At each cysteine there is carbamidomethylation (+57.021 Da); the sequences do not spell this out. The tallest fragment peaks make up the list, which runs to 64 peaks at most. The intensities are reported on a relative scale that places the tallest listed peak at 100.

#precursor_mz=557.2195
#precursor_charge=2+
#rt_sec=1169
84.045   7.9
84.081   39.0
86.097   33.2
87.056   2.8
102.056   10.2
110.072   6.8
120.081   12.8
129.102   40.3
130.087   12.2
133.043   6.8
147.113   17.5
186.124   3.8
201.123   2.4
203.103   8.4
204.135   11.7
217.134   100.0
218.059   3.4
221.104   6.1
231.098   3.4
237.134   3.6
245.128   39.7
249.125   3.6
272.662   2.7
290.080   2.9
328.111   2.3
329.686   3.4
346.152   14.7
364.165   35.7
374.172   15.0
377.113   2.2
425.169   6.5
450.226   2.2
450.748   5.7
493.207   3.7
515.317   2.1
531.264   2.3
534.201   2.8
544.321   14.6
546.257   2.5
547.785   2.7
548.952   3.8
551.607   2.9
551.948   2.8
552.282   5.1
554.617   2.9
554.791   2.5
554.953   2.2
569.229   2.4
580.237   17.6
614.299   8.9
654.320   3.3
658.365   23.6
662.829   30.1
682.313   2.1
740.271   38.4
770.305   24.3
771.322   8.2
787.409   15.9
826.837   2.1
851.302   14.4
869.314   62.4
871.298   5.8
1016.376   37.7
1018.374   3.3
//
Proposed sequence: PFECSECGK (confidence 0.85); alternatively something else (confidence 0.15)
PTMs: only the fixed ones; Formula: C45H68N12O17S2; Calculated mass: 1112.4267 Da; Bond coverage: 8 of 8; Observed mass: 1112.424 Da; Stretches of unproven order: none
Interpreted peaks: a2 (217.134) | y7 (869.314) | y1-18 (129.102) | b2 (245.128) | imm K-17 (84.081) | y6 (740.271) | y8 (1016.376) | y3 (364.165) | y5 (580.237) | y1 (147.113) | b3 (374.172) | y3-18 (346.152) | y7-18 (851.302) | imm F (120.081) | y1-17 (130.087) | y2 (204.135) | imm E (102.056) | imm E-18 (84.045) | imm C(cam) (133.043) | y2-18 (186.124) | y4 (493.207) | internal-CG (218.059) | internal-EC (290.080) | b4 (534.201) | internal-ECS (377.113)

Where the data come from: The sample originates from Homo sapiens. Proteolytic enzyme: trypsin. Fragmentation used: HCD.